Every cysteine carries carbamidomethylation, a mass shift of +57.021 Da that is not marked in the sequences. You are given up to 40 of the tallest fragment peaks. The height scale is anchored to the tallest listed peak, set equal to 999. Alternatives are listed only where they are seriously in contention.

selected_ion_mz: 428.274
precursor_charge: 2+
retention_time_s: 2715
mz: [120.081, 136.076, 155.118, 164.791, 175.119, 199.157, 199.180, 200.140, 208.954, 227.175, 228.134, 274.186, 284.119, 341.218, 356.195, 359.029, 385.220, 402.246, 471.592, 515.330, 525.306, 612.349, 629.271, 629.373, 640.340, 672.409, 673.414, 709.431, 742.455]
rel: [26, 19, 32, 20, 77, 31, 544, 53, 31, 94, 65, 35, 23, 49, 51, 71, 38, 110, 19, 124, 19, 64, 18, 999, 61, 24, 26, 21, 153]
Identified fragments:
175.119: y1
515.330: y4
629.373: y5
742.455: y6
227.175: b2
341.218: b3
612.349: y5-NH3
199.180: a2
200.140: int(LN-CO)
228.134: int(LN)
Leading candidate: LLNVLQR (prob. 80%) or LLNLVQR (prob. 10%)
The peaks leave doubt about the order of one residue pair.

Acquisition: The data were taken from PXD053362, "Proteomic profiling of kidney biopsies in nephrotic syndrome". Taxon: Homo sapiens. Sample conditions: material: laser-microdissected kidney biopsy tissue (FFPE); clinical group: idiopathic nephrotic syndrome. Digestion was done with trypsin. Fragmentation: HCD; instrument: Orbitrap Exploris 480.